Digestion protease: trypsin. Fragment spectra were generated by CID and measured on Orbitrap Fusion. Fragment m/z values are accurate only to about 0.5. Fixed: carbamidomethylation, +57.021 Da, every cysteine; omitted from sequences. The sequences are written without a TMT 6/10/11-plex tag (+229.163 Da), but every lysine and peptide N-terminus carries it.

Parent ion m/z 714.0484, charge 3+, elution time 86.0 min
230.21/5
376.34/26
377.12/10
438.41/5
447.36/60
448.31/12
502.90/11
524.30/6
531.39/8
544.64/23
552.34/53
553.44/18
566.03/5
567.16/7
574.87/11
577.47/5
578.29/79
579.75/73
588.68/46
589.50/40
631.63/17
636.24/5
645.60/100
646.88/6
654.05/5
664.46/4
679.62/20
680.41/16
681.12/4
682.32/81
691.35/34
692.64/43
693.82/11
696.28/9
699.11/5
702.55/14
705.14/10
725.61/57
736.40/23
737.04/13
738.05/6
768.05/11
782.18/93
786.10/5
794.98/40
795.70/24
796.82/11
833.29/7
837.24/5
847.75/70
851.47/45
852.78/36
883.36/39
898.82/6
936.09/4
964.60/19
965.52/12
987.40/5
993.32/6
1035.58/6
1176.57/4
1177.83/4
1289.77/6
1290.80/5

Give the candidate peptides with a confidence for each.
QGHPPEETAICIMAK
Certainty: 99%

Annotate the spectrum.
376.34: y(1)
438.41: b(6)^2+
447.36: y(2)
448.31: y(2) M+1
502.90: b(7)^2+
524.30: a(3)
544.64: b(8)-18^2+ or b(8)-17^2+
552.34: b(3)
578.29: y(3)
588.68: b(9)^2+
645.60: b(10)^2+
691.35: y(4)
725.61: b(11)^2+
782.18: b(12)^2+
786.10: y(12)-18^2+
794.98: y(12)^2+
847.75: b(13)^2+
851.47: y(5)
883.36: b(14)^2+
964.60: y(6)
965.52: y(6) M+1
1035.58: y(7)
1176.57: b(9)
1289.77: b(10)
1290.80: b(10) M+1

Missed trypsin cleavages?
No, none.